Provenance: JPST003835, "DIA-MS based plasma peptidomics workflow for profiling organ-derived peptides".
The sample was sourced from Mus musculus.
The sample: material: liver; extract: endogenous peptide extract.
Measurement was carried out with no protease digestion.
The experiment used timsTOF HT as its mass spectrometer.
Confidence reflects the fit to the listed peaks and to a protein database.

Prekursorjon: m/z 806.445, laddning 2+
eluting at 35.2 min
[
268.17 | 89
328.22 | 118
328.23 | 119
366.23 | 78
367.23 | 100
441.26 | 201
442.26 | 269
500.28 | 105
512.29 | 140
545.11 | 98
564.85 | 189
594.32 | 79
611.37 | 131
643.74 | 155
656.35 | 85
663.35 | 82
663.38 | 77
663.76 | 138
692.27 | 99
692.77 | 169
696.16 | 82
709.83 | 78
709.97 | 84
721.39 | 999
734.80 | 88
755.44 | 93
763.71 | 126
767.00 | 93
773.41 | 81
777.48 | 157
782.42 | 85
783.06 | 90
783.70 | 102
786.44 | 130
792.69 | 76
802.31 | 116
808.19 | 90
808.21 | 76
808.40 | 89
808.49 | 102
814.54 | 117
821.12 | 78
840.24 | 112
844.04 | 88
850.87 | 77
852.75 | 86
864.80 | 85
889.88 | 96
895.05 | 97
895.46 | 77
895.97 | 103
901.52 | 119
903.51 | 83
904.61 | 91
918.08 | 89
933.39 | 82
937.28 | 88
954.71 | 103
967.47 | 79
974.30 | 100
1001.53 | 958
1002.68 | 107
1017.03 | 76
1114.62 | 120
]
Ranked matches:
1) AVPVMIPAQSKDGSIV: probable
PTMs: none
Monoisotopic mass: 1610.8702 Da
Explained intensity: 31%
Backbone bonds with an ion: 5 of 15
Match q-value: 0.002
Protein: Coxsackievirus and adenovirus receptor homolog (Cxadr, P97792)
Location: 350-365
Observed mass: 1610.875 Da
Order taken from the database: A1-V2, P7-V16
Labelled peaks:
[
268.17 | 89 b3
328.22 | 118 none
328.23 | 119 none
366.23 | 78 none
367.23 | 100 b4
441.26 | 201 int PVMI
442.26 | 269 none
500.28 | 105 none
512.29 | 140 none
545.11 | 98 none
564.85 | 189 none
594.32 | 79 none
611.37 | 131 b6
643.74 | 155 none
656.35 | 85 none
663.35 | 82 none
663.38 | 77 none
663.76 | 138 none
692.27 | 99 none
692.77 | 169 none
696.16 | 82 none
709.83 | 78 none
709.97 | 84 none
721.39 | 999 y14 2+
734.80 | 88 none
755.44 | 93 none
763.71 | 126 none
767.00 | 93 none
773.41 | 81 none
777.48 | 157 none
782.42 | 85 none
783.06 | 90 none
783.70 | 102 none
786.44 | 130 none
792.69 | 76 none
802.31 | 116 none
808.19 | 90 none
808.21 | 76 none
808.40 | 89 none
808.49 | 102 none
814.54 | 117 none
821.12 | 78 none
840.24 | 112 none
844.04 | 88 none
850.87 | 77 none
852.75 | 86 none
864.80 | 85 none
889.88 | 96 none
895.05 | 97 none
895.46 | 77 none
895.97 | 103 none
901.52 | 119 none
903.51 | 83 none
904.61 | 91 none
918.08 | 89 none
933.39 | 82 none
937.28 | 88 none
954.71 | 103 none
967.47 | 79 none
974.30 | 100 none
1001.53 | 958 y10
1002.68 | 107 none
1017.03 | 76 none
1114.62 | 120 y11
]